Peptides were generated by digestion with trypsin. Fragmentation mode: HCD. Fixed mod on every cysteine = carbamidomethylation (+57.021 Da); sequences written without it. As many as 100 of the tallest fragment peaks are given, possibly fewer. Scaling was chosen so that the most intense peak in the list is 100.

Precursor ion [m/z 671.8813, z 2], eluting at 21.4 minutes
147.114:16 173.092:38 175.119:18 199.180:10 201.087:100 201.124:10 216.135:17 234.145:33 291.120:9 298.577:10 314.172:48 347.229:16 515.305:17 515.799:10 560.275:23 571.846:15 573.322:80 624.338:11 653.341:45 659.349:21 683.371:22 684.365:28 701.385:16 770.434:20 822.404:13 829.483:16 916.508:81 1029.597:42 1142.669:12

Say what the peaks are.
* 147.114 = y1
* 173.092 = a2
* 201.087 = b2
* 201.124 = internal IS
* 216.135 = y2-H2O
* 234.145 = y2
* 314.172 = b3
* 347.229 = y3
* 515.305 = y9^2
* 571.846 = y10^2
* 573.322 = y5
* 683.371 = y6-H2O
* 684.365 = y6-NH3
* 701.385 = y6
* 770.434 = b7
* 829.483 = y7
* 916.508 = y8
* 1029.597 = y9
* 1142.669 = y10

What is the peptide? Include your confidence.
1) AEIISKQPELSK (confidence 99%)

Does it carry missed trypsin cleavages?
1; cleavage was missed after K6.

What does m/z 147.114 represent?
That's y1 at m/z 147.114, in other words the last residue (K), charge 1+.